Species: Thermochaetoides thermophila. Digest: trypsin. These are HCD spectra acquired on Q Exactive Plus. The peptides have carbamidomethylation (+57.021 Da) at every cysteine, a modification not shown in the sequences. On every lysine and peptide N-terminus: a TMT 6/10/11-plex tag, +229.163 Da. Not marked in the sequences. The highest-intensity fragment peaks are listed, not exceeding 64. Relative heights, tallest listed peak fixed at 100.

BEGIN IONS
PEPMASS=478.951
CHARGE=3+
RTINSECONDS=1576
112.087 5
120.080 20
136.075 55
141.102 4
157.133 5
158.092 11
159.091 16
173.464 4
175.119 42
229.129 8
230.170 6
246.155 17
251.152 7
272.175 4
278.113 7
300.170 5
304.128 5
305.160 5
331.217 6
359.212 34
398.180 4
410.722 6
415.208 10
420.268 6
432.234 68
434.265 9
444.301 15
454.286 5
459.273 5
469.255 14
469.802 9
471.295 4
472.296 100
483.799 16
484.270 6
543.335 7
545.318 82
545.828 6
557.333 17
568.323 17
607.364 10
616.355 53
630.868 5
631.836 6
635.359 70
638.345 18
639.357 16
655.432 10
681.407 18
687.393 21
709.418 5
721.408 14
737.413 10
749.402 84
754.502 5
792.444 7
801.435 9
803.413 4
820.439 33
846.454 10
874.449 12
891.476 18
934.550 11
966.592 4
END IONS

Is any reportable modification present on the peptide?
Negative.

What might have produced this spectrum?
DRPGVLVFFR (confidence 0.99)

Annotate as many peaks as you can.
m/z 175.119: y1+
m/z 120.080: immonium F
m/z 638.345: b4-NH3+
m/z 681.407: y5+
m/z 568.323: y4+
m/z 557.333: b8++
m/z 483.799: b7++
m/z 469.255: y3+
m/z 158.092: y1-NH3+
m/z 934.550: y8+
m/z 737.413: b5-NH3+
m/z 434.265: b6++
m/z 251.152: b2++
m/z 484.270: b2-NH3+
m/z 545.828: y9++
m/z 230.170: cleaved tag
m/z 112.087: immonium R-NH3
m/z 630.868: b9++
m/z 305.160: y2-NH3+
m/z 966.592: b7+